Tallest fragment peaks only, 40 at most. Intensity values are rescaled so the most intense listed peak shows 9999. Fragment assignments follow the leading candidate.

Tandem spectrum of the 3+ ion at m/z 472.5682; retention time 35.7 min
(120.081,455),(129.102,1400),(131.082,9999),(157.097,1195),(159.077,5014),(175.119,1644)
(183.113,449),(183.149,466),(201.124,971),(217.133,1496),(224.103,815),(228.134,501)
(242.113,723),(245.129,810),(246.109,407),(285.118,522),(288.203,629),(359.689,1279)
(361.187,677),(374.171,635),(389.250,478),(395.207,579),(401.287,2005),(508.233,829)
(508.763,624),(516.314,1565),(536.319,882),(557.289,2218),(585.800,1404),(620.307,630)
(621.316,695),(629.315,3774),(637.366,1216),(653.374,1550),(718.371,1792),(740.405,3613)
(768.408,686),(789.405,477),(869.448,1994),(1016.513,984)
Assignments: y1+ +R 175.119 | y2+ +L 288.203 | y3+ +L 401.287 | y4+ +D 516.314 | y5+ +H 653.374 | y6+ +S 740.405 | y7+ +E 869.448 | y8+ +F 1016.513 | y8++ 508.763 | y9++ +P 557.289 | y10++ +G 585.800 | y11++ +S 629.315 | b2+ +SA 159.077 | b3+ +S 246.109 | y11-H2O++ 620.307 | b4-H2O+ 285.118 | a2+ 131.082 | PF-CO internal 217.133 | SGP-H2O internal 224.103 | SGP internal 242.113 | PF internal 245.129 | PFE internal 374.171 | Imm-F 120.081
Candidate: SASGPFESHDLLR
Confidence: high
Backbone bonds with an ion: 11 of 12
Order not shown by the fragments: S1-A2

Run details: Taxon: Homo sapiens. Fragmentation method: HCD.